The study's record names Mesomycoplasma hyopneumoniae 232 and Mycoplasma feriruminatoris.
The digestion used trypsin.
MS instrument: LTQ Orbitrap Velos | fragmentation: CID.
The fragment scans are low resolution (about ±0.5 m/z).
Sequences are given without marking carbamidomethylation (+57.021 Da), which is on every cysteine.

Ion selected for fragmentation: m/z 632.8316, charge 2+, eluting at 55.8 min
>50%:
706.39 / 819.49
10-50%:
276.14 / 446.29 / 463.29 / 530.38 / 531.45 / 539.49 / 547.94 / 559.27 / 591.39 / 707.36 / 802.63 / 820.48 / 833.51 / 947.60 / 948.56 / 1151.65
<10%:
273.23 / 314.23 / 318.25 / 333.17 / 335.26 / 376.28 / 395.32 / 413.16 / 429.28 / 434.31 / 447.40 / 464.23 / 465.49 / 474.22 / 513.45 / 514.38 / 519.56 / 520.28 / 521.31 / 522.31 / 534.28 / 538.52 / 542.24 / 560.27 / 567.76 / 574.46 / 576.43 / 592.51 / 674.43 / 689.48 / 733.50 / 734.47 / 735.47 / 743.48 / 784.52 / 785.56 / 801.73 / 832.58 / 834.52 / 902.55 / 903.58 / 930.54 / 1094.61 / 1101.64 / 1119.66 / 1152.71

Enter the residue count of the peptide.
It contains 11 residues.

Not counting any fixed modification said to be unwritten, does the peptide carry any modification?
No, nothing to report.

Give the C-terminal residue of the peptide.
Lysine, symbol K.

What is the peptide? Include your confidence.
- IGFQIDQSTQK (confidence 99%)

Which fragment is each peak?
mz,ion
318.25,b3
376.28,y3
429.28,b4-NH3
446.29,b4
447.40,b4 isotope
463.29,y4
464.23,y4 isotope
465.49,y8-H2O^2+
547.94,y9^2+
559.27,b5
560.27,b5 isotope
576.43,y10^2+
591.39,y5
592.51,y5 isotope
674.43,b6
706.39,y6
707.36,y6 isotope
784.52,b7-H2O
819.49,y7
820.48,y7 isotope
930.54,y8-NH3
947.60,y8
948.56,y8 isotope
1094.61,y9
1101.64,b10-NH3
1151.65,y10
1152.71,y10 isotope